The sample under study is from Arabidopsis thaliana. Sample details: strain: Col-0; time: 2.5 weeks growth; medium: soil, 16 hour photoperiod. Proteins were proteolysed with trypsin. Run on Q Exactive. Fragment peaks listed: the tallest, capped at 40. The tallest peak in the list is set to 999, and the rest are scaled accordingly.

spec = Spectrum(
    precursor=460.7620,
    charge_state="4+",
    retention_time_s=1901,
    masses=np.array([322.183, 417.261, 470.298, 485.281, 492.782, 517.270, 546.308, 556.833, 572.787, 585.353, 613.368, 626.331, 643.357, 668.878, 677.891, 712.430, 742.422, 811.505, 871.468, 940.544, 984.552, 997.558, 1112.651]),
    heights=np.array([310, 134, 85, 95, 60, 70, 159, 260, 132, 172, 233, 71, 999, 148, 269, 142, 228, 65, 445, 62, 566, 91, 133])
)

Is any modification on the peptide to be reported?
None to report.

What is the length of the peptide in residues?
16 residues in total.

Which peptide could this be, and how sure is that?
TGDIVEIKLEVPENKR
Estimated probability: 99%

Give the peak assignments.
y5²⁺ at 322.183, y3 at 417.261, internal VEIK at 470.298, b9²⁺ at 485.281, y8²⁺ at 492.782, y4 at 546.308, y9²⁺ at 556.833, y10²⁺ at 613.368, y5-NH3 at 626.331, y5 at 643.357, y11-H2O²⁺ at 668.878, y11²⁺ at 677.891, y6 at 742.422, y7 at 871.468, y8 at 984.552, y9 at 1112.651

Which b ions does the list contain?
b9.

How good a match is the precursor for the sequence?
m/z calculated: 460.7598. Resulting error: +4.7 ppm.

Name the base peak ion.
That peak, m/z 643.357, is y5: the last 5 residues (PENKR), charge 1+.